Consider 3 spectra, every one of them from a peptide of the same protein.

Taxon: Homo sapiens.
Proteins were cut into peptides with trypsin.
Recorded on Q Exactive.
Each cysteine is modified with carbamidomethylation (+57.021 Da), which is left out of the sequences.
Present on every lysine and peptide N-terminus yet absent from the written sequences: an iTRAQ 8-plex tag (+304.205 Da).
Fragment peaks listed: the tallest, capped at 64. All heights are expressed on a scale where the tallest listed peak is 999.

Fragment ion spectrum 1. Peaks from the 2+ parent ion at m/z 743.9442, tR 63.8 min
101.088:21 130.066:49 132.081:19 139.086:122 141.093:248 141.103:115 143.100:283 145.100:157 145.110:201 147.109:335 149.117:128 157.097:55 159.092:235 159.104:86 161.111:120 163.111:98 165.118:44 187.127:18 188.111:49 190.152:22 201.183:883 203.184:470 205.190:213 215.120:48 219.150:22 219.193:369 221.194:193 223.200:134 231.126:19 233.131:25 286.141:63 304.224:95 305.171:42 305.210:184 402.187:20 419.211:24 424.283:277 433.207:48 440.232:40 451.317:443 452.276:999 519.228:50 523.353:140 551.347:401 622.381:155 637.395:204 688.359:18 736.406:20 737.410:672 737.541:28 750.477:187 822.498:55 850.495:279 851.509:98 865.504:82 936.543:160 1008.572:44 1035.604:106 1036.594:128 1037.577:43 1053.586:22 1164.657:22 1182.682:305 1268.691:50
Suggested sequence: FVADLWK, 0.99
Peak assignments:
451.317 → y(1)
637.395 → y(2)
750.477 → y(3)
865.504 → y(4)
936.543 → y(5)
1035.604 → y(6)
452.276 → b(1)
551.347 → b(2)
622.381 → b(3)
737.410 → b(4)
850.495 → b(5)
424.283 → a(1)
523.353 → a(2)
822.498 → a(5)
286.141 → int VAD
159.092 → Imm-W
305.210 → whole tag

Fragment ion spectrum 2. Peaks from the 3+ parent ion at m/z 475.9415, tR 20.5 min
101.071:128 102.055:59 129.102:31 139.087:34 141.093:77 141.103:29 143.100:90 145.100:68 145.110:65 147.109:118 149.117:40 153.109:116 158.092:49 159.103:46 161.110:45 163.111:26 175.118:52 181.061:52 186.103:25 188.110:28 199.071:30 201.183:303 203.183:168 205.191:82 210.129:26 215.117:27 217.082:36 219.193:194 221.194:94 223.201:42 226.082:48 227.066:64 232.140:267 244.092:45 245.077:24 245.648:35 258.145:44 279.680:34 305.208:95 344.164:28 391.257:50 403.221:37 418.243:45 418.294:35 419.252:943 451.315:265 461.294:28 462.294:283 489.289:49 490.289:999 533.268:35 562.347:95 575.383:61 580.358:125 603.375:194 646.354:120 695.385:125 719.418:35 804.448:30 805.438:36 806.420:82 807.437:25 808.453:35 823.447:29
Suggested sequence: NALQDEK, 0.99
Peak assignments:
451.315 → y(1)
580.358 → y(2)
695.385 → y(3)
823.447 → y(4)
419.252 → b(1)
490.289 → b(2)
603.375 → b(3)
562.347 → y(2)-H2O
805.438 → y(4)-H2O
806.420 → y(4)-NH3
403.221 → y(4)-H2O²⁺
391.257 → a(1)
462.294 → a(2)
575.383 → a(3)
217.082 → int DE-CO
227.066 → int DE-H2O
244.092 → int QD
245.077 → int DE
101.071 → Imm-Q
102.055 → Imm-E
305.208 → whole tag

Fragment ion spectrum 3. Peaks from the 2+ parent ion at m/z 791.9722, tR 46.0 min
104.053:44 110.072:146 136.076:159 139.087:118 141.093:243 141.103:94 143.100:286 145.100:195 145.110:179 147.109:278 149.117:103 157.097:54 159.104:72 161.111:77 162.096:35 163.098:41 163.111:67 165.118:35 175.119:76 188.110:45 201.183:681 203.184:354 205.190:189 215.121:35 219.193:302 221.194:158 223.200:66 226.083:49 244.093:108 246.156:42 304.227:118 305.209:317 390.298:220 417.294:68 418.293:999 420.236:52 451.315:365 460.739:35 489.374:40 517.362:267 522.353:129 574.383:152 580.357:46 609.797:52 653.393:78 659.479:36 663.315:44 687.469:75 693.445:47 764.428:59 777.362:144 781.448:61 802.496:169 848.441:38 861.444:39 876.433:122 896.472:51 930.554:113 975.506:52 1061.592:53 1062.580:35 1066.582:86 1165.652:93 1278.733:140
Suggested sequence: IVGLDQMAK, 0.99
Peak assignments:
451.315 → y(1)
522.353 → y(2)
653.393 → y(3)
781.448 → y(4)
896.472 → y(5)
1066.582 → y(7)
1165.652 → y(8)
418.293 → b(1)
517.362 → b(2)
574.383 → b(3)
687.469 → b(4)
802.496 → b(5)
930.554 → b(6)
1061.592 → b(7)
764.428 → y(4)-NH3
390.298 → a(1)
489.374 → a(2)
104.053 → Imm-M
305.209 → whole tag

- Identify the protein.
  Myosin-11 (MYH11, P35749).